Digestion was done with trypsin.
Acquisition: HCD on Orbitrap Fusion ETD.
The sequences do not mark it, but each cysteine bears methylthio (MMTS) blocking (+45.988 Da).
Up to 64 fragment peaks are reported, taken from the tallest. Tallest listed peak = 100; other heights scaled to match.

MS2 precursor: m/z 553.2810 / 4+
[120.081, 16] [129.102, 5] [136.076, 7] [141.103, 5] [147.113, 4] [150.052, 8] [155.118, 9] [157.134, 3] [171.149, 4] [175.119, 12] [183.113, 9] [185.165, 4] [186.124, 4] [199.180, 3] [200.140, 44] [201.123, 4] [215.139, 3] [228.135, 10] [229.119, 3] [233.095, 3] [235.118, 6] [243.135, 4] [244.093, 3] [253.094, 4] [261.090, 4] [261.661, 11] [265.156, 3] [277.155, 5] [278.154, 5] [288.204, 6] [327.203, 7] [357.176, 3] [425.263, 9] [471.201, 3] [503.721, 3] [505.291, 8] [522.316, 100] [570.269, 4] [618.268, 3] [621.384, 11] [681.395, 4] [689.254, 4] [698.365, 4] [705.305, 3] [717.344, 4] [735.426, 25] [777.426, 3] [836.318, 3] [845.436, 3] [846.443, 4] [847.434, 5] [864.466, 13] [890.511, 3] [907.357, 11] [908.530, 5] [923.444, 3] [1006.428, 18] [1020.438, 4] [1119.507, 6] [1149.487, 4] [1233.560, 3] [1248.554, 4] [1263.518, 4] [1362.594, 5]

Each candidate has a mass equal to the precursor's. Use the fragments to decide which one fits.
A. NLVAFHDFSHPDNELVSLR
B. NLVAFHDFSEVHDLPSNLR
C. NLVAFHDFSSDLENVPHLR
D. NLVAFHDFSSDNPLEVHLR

C fits best. Ion matches (b and y): 4 for A, 4 for B, 11 for C and 6 for D.

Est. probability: 99%
Fragment annotation: y(4) (522.316), a(2) (200.140), y(6) (735.426), imm(F) (120.081), y(7) (864.466), y(1) (175.119), y(4)++ (261.661), y(5) (621.384), b(2) (228.135), y(3) (425.263), y(4)-NH3 (505.291), b(3) (327.203), y(2) (288.204), internal PH (235.118), internal DL-CO (201.123), internal HD (253.094), internal LE (243.135), internal LEN (357.176), internal AFHD (471.201), internal DL (229.119), internal LE-CO (215.139), b(11) (1233.560), internal EN (244.093)